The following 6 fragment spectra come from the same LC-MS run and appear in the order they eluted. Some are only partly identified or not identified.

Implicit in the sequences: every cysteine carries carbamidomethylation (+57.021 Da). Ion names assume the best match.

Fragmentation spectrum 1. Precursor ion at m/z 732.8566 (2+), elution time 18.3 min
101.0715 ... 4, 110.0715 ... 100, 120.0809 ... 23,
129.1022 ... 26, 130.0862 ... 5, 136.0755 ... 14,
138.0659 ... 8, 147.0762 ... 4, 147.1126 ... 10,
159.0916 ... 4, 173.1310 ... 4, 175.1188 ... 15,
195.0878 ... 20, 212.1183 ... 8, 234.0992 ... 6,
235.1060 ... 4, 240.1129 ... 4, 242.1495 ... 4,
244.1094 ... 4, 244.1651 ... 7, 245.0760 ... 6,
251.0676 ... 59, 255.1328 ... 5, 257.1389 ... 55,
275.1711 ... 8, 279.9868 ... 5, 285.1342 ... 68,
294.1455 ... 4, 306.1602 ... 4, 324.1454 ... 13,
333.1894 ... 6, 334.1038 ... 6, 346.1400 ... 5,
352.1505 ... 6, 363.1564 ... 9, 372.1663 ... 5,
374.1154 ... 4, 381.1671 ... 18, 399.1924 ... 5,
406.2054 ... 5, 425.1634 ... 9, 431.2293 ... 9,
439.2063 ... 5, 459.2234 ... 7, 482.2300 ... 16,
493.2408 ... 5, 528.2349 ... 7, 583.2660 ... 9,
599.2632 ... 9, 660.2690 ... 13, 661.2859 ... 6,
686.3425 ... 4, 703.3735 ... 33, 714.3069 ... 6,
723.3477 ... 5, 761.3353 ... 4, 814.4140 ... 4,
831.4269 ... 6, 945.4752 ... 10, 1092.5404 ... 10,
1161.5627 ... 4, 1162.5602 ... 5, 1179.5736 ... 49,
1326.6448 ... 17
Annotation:
175.1188: y1+ +R
831.4269: y8+
945.4752: y9+ +N
1092.5404: y10+ +F
1179.5736: y11+ +S
1326.6448: y12+ +F
285.1342: b2+ +HF
372.1663: b3+ +S
1161.5627: y11-H2O+
257.1389: a2+
723.3477: prec-H2O++
235.1060: internal FS
110.0715: Imm-H
120.0809: Imm-F
1162.5602: y11-H2O+ M+1
Leading candidate: HFSFNNPLSGSTR isolated at M+1
Confidence: secure
Not ruled out: none
Modifications: none | Intensity explained: 46% | Residues the ladder does not order: N6-T12

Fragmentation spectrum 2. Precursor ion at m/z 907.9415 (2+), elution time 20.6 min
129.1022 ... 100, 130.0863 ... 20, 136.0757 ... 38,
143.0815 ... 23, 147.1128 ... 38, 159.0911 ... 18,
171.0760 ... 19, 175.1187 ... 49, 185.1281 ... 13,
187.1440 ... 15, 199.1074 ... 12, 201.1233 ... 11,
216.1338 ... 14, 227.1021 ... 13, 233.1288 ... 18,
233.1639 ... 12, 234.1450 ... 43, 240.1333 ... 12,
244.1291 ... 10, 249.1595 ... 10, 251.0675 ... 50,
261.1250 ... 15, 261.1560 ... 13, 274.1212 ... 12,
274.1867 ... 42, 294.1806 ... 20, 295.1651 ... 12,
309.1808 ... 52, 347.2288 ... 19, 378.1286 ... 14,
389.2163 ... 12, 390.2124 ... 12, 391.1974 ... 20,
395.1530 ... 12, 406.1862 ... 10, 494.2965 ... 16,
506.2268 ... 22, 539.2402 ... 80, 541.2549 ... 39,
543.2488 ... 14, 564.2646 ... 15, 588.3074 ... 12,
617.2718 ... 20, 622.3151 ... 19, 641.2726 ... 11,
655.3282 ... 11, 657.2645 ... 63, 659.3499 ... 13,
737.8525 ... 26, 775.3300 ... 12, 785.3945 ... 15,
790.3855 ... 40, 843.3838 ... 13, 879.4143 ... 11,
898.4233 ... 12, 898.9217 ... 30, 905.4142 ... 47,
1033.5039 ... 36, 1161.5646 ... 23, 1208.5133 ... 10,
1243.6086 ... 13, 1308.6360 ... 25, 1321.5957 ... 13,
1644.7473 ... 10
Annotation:
175.1187: y1+ +R
274.1867: y2+ +V
588.3074: y5+ +ANE
659.3499: y6+ +A
790.3855: y7+ +M
905.4142: y8+ +D
1033.5039: y9+ +K
1161.5646: y10+ +Q
1308.6360: y11+ +F
843.3838: y14++ +FDD
391.1974: b3+ +KFD
506.2268: b4+ +D
898.4233: prec-H2O++
898.9217: prec-NH3++
274.1212: internal MAA
378.1286: internal FDD
Leading candidate: KFDDFQKDMAANEVR isolated at M+1
Confidence: probable
Not ruled out: none
Modifications: none | Intensity explained: 28% | Residues the ladder does not order: F2-D3, A11-E13

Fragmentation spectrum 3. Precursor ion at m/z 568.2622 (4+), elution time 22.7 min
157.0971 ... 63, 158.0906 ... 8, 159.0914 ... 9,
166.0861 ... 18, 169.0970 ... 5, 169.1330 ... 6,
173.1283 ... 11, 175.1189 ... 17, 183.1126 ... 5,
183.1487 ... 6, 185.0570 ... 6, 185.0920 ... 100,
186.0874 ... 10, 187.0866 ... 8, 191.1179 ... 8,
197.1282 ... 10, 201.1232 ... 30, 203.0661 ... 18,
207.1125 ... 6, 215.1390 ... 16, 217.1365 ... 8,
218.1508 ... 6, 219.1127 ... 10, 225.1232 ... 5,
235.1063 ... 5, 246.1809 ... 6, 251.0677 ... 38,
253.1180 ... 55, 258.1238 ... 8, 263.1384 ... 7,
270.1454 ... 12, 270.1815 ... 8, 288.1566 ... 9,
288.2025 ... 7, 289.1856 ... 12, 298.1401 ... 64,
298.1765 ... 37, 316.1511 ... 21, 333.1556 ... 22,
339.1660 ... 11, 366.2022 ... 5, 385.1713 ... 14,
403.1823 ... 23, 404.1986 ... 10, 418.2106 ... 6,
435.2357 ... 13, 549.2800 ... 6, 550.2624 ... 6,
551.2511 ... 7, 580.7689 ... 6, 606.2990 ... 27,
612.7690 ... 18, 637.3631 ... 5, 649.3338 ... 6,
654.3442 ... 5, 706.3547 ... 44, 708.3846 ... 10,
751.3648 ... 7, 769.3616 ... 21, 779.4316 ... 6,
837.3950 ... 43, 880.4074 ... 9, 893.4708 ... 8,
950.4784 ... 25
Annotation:
175.1189: y1+ +R
435.2357: y3+ +PY
549.2800: y4+ +N
606.2990: y5+ +G
769.3616: y6+ +Y
580.7689: y9++ +DLY
612.7690: b10++
158.0906: y1-NH3+
418.2106: y3-NH3+
Leading candidate: RKADQAM(+15.99)YEDLYYGNPYR isolated at M+1
Confidence: probable
Not ruled out: none
Modifications: oxidation on M7 | Intensity explained: 12% | Residues the ladder does not order: R1-E9, L11-Y12, P16-Y17

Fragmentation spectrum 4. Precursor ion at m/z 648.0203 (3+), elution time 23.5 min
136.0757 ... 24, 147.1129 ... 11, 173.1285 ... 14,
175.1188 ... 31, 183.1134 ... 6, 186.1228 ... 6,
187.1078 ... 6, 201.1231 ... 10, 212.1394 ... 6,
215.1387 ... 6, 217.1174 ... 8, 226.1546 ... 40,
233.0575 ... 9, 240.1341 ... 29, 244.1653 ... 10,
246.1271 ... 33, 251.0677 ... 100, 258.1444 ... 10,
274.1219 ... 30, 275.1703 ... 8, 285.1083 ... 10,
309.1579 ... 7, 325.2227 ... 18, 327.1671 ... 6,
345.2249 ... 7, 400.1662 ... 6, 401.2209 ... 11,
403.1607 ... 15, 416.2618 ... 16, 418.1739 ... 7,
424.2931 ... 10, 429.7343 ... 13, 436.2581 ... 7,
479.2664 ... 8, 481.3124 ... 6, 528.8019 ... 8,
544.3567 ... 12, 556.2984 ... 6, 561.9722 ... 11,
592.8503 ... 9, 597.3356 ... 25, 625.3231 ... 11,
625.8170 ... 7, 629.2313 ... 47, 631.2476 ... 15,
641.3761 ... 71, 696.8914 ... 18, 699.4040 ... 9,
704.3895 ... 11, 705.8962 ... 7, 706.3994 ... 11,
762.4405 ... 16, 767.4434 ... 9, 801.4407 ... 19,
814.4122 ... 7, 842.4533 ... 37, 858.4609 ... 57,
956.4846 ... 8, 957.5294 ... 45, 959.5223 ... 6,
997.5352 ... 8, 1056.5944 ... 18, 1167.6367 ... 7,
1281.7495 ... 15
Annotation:
175.1188: y1+ +R
345.2249: y3+ +GI
416.2618: y4+ +A
544.3567: y5+ +K
704.3895: y6+ +C
801.4407: y7+ +P
401.2209: y7++
858.4609: y8+ +G
429.7343: y8++
957.5294: y9+ +V
479.2664: y9++
1056.5944: y10+ +V
528.8019: y10++
592.8503: y11++ +K
1281.7495: y12+ +P
641.3761: y12++
705.8962: y13++ +E
762.4405: y14++ +L
842.4533: y15++ +C
561.9722: y15+++
258.1444: b3+ +GSI
418.1739: b4+ +C
696.8914: y13-H2O++
240.1341: b3-H2O+
400.1662: b4-H2O+
173.1285: internal SI-CO
183.1134: internal SI-H2O
201.1231: internal SI
226.1546: internal PK
246.1271: internal IC-CO
274.1219: internal IC
325.2227: internal PKV
424.2931: internal PKVV
481.3124: internal PKVVG
706.3994: y13++ M+1
Leading candidate: GSICLEPKVVGPCKAGIR isolated at M+1
Confidence: secure
Not ruled out: none
Modifications: only the fixed ones | Intensity explained: 62% | Residues the ladder does not order: G1-I3, G16-I17

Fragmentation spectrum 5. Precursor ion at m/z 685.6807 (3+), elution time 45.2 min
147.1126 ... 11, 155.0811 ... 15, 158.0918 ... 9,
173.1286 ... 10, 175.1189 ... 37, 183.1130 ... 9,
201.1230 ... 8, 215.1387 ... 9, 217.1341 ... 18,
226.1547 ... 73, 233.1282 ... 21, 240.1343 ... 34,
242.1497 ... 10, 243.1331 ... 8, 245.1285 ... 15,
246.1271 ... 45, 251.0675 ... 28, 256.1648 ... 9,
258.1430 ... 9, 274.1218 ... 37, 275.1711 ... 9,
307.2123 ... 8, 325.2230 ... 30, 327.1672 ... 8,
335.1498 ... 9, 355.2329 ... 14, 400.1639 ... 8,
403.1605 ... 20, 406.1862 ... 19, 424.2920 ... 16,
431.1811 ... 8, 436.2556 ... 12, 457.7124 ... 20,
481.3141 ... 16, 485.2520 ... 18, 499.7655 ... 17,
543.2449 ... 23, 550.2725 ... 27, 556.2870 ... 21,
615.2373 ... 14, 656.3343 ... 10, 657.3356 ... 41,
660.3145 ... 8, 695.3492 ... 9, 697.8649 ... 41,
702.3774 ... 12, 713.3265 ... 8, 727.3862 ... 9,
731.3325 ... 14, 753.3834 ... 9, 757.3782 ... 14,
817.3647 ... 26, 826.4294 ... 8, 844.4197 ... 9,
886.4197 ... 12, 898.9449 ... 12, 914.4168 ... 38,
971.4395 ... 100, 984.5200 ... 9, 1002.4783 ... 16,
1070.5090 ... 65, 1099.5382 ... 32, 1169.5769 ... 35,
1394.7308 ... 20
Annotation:
175.1189: y1+ +R
485.2520: y3+ +YF
556.2870: y4+ +A
657.3356: y5+ +T
817.3647: y6+ +C
914.4168: y7+ +P
457.7124: y7++
971.4395: y8+ +G
1070.5090: y9+ +V
1169.5769: y10+ +V
1394.7308: y12+ +PK
697.8649: y12++
898.9449: y15++ +CLE
258.1430: b3+ +GSI
984.5200: b9+
158.0918: y1-NH3+
753.3834: y13-H2O++
240.1343: b3-H2O+
400.1639: b4-H2O+
155.0811: internal GP
173.1286: internal SI-CO
183.1130: internal SI-H2O
201.1230: internal SI
215.1387: internal LE-CO
226.1547: internal PK
243.1331: internal LE
246.1271: internal IC-CO
256.1648: internal VVG
274.1218: internal IC
325.2230: internal PKV
424.2920: internal PKVV
481.3141: internal PKVVG
Leading candidate: GSICLEPKVVGPCTAYFR isolated at M+1
Confidence: secure
Not ruled out: none
Modifications: only the fixed ones | Intensity explained: 65% | Residues the ladder does not order: G1-I3, C4-E6, P7-K8, Y16-F17

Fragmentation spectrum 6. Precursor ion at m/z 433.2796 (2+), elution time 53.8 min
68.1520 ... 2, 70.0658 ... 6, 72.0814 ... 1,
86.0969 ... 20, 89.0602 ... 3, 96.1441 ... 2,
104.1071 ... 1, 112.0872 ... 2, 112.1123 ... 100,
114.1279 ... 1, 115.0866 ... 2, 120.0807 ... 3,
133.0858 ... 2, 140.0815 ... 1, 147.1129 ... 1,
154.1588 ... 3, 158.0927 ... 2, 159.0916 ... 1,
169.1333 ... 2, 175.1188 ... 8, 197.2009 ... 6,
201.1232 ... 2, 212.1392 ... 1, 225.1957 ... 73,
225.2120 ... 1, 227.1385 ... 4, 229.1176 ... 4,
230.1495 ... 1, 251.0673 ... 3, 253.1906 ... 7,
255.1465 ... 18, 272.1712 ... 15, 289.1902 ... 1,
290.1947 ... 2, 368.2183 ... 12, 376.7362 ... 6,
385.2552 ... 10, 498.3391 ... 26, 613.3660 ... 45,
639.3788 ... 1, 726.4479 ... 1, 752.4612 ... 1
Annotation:
175.1188: y1+ +R
272.1712: y2+ +P
385.2552: y3+ +L
498.3391: y4+ +I
613.3660: y5+ +D
726.4479: y6+ +L
253.1906: b2+ +(+26.02)-LL
368.2183: b3+ +D
158.0927: y1-NH3+
255.1465: y2-NH3+
112.1123: a1+
225.1957: a2+
201.1232: internal LD-CO
229.1176: internal LD
70.0658: Imm-P
86.0969: Imm-L/I
112.0872: Imm-R-NH3
Leading candidate: (+26.02)-LLDILPR
Confidence: favoured
Not ruled out: none

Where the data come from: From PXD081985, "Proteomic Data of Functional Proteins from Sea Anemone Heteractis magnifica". Proteins of the sea anemone Heteractis magnifica tentacle and column were profiled by integrating transcriptome and shotgun proteomics to catalogue venom and functional protein families. This deposit holds tissue proteome runs; the tissues were compared descriptively. The sample: organism: Heteractis magnifica; material: tentacle tissue. Peptides were produced with trypsin as the protease. These are HCD spectra acquired on Q Exactive.